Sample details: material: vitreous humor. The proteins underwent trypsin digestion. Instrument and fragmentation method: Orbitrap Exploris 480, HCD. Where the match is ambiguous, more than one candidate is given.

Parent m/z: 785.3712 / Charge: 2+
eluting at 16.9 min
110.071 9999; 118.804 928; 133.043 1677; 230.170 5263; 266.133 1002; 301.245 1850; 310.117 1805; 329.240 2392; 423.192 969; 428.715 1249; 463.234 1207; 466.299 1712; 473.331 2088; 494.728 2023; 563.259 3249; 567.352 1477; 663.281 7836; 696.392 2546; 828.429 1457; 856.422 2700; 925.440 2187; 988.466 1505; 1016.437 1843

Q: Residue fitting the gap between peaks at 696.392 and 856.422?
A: Gap of 160.030 observed, consistent with residue mass 160.031 for cysteine (C) with carbamidomethylation.

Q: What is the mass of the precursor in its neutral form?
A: Result 1568.728 Da; calc: (m/z − 1.00728) × 2.

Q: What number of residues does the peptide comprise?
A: 11 residues.

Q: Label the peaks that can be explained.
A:
  329.240 b1
  466.299 b2
  567.352 b3
  696.392 b4
  856.422 b5
  428.715 b5++
  663.281 b9++
  301.245 a1
  828.429 a5
  310.117 internal-HGD
  110.071 imm. H
  133.043 imm. C(cam)
  230.170 intact tag

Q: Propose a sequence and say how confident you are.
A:
1) [+229.1629]-VHTEC[+57.0215]C[+57.0215]HGDLL (0.99)

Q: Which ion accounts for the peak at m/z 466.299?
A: The annotation at m/z 466.299 is b2, which stands for the first 2 residues (VH), charge 1+.

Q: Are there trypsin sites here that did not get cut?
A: None were missed.

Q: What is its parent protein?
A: Albumin (ALB, P02768), residues 265 to 275.